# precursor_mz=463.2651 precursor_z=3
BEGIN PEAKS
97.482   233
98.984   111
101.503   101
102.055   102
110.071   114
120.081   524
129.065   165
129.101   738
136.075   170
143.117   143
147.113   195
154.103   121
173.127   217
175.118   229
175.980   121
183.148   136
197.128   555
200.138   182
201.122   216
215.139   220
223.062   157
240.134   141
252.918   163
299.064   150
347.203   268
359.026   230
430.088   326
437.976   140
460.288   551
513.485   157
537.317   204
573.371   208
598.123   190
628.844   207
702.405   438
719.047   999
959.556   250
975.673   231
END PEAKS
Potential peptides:
#1 LSDIEKEILTAR - 99%
PTMs: none; Chemical formula: C60H106N16O21; Theoretical neutral mass: 1386.7718 Da; Intensity explained: 28%; Bonds covered: 7 of 11; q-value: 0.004; Residues whose order the peaks leave open: L1-S2, D3-I4, E5-K6, T10-A11
Interpreted peaks: 102.055 is imm. E | 173.127 is a2 | 175.118 is y1 | 201.122 is b2 | 347.203 is y3 | 460.288 is y4 | 573.371 is y5 | 628.844 is y11-H2O++ | 702.405 is y6 | 959.556 is y8

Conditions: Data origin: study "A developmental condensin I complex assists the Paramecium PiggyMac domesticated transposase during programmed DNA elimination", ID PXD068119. Species of origin: Paramecium tetraurelia. The digest was prepared with trypsin. MS instrument: timsTOF Pro 2.